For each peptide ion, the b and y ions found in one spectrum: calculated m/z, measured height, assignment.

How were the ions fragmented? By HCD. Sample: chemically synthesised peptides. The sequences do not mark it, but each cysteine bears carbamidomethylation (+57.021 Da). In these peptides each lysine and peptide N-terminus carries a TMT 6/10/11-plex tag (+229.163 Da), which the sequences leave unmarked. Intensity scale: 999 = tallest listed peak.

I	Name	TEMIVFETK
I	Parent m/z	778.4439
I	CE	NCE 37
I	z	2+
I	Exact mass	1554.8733
 Product m/z    Abundance   assignment
     331.218          270           b1
     376.276          370           y1
     460.260          789           b2
     477.323          500           y2
     591.301          999           b3
     606.366          270           y3
     704.385          829           b4
     753.434          529           y4
     803.453          579           b5
     852.503          400           y5
     950.522          210           b6
     965.587          140           y6
    1079.564          170           b7
    1096.627          110           y7
    1180.612           40           b8
    1225.670           60           y8

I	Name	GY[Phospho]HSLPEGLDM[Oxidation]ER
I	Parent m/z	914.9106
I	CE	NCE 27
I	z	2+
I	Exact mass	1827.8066
 Product m/z    Abundance   assignment
     175.119          370           y1
     287.192           90           b1
     304.162          100           y2
     451.197          699           y3
     530.221          150           b2
     566.224          110           y4
     667.280          140           b3
     736.329          559           y6
     754.312          160           b4
     867.396          929           b5
     962.425          999           y8
    1093.492          330           b7
    1162.541          120          y10
    1263.597           90           b9
    1299.600           80          y11
    1378.624          589          b10

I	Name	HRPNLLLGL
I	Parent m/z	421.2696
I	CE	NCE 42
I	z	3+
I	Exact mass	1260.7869
 Product m/z    Abundance   assignment
     132.102          930           y1
     189.123          482           y2
     262.169           34         b2^2
     367.229          172           b1
     367.717          999         b4^2
     424.259          620         b5^2
     480.801          413         b6^2
     523.330          172           b2
     537.343           34         b7^2
     734.426          103           b4
     847.510          103           b5
     960.594           34           b6

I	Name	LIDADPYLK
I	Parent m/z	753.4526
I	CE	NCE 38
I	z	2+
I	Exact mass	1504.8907
 Product m/z    Abundance   assignment
     343.254          649           b1
     376.276          529           y1
     456.338          200           b2
     489.360          230           y2
     571.365          490           b3
     642.402           90           b4
     652.423           60           y3
     749.476          999           y4
     757.429          749           b5
     854.482           20           b6
     864.503           40           y5
     935.540           70           y6
    1017.545           40           b7
    1050.567           40           y7
    1130.630           20           b8
    1163.651           40           y8

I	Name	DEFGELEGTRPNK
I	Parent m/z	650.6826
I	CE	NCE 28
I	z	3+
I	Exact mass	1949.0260
 Product m/z    Abundance   assignment
     294.189          140         y3^2
     345.197          150           b1
     372.240           20         y4^2
     376.276           70           y1
     422.764           20         y5^2
     451.274          999         y6^2
     474.240          110           b2
     490.319           20           y2
     515.796           30         y7^2
     572.338          410         y8^2
     587.371          320           y3
     621.308           40           b3
     636.859           20         y9^2
     665.370           60        y10^2
     678.330           20           b4
     682.338          130        b10^2
     738.904          100        y11^2
     787.886           10        b12^2
     803.425           80        y12^2
     807.372          100           b5
     920.456           30           b6
    1049.499           70           b7

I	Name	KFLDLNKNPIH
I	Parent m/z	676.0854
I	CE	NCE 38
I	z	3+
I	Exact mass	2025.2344
 Product m/z    Abundance   assignment
     156.077          999           y1
     269.161           50           y2
     294.218           80         b1^2
     366.214           80           y3
     367.752           50         b2^2
     424.294           50         b3^2
     476.282           10         y6^2
     480.257           10           y4
     481.807          350         b4^2
     532.824           20         y7^2
     538.349           20         b5^2
     595.371           60         b6^2
     734.497           30           b2
     774.000           70         b7^2
     831.021          230         b8^2
     847.581           20           b3
     879.548           50         b9^2
     936.090           60        b10^2
     962.608          110           b4
    1064.641           20           y7
    1189.734           30           b6

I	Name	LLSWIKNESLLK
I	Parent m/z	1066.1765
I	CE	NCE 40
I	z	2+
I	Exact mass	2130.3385
 Product m/z    Abundance   assignment
     343.254          999           b1
     376.276          779           y1
     456.338          639           b2
     489.360          330           y2
     543.370          799           b3
     600.399           90         b6^2
     602.444          120           y3
     645.413          110         y7^2
     657.421           50         b7^2
     689.476          300           y4
     701.955           60         y8^2
     721.942          170         b8^2
     729.450          460           b4
     765.458          190         b9^2
     818.518          140           y5
     842.534          350           b5
     895.053           60        y11^2
     932.561          330           y6
    1199.792          170           b6
    1289.819          210           y7
    1313.835          160           b7
    1402.903          110           y8
    1442.877          160           b8
    1529.909           80           b9
    1642.993           60          b10

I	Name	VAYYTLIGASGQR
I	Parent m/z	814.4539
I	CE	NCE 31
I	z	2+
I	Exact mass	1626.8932
 Product m/z    Abundance   assignment
     175.119          729           y1
     329.239          999           b1
     400.276          959           b2
     447.231           80           y4
     518.268           60           y5
     563.339          460           b3
     575.290          320           y6
     688.374          250           y7
     801.458          220           y8
     827.450          330           b5
     902.505          480           y9
     940.534          330           b6
    1053.618          220           b7
    1065.569          340          y10
    1110.640           90           b8
    1228.632          370          y11
    1268.709           90          b10
    1299.669          599          y12